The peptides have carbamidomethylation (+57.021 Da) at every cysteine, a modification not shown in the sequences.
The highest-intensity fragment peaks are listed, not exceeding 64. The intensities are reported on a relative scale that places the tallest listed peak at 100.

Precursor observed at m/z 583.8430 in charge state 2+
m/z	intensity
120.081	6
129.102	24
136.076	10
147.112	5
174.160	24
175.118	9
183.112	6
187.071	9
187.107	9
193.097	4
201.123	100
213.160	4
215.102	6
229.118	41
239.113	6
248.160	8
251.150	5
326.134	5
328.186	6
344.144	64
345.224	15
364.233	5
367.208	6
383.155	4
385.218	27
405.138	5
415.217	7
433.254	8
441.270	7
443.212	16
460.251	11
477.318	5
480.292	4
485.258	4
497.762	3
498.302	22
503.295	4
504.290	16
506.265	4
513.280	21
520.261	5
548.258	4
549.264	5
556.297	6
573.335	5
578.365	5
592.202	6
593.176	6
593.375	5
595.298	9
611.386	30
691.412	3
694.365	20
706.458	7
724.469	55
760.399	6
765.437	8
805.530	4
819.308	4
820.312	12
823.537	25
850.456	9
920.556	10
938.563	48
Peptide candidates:
#1 DLDVLLLHTK - secure
Modifications: none | Bonds covered: 8 of 9 | Neutral mass: 1165.671 Da | Order not fixed by the main ion series: D1-L2
Interpreted peaks:
- 147.112: y1
- 248.160: y2
- 385.218: y3
- 498.302: y4
- 611.386: y5
- 724.469: y6
- 823.537: y7
- 938.563: y8
- 229.118: b2
- 344.144: b3
- 443.212: b4
- 556.297: b5
- 129.102: y1-H2O
- 367.208: y3-H2O
- 480.292: y4-H2O
- 593.375: y5-H2O
- 706.458: y6-H2O
- 805.530: y7-H2O
- 920.556: y8-H2O
- 326.134: b3-H2O
- 201.123: a2
- 415.217: a4
- 187.107: internal-DV-CO
- 213.160: internal-VL
- 215.102: internal-DV
- 239.113: internal-HT
- 251.150: internal-LH
- 328.186: internal-LDV
- 364.233: internal-LLH
- 441.270: internal-LDVL
- 477.318: internal-LLLH

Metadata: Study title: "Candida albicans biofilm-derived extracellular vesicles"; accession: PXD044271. The specimen is from Candida albicans. Conditions of this sample: strain: SC5314; material: biofilm-derived extracellular vesicles; medium: RPMI 1640 with HEPES; time: 48 h biofilm growth. The proteins were cleaved with trypsin. Analysis was carried out on Q Exactive HF.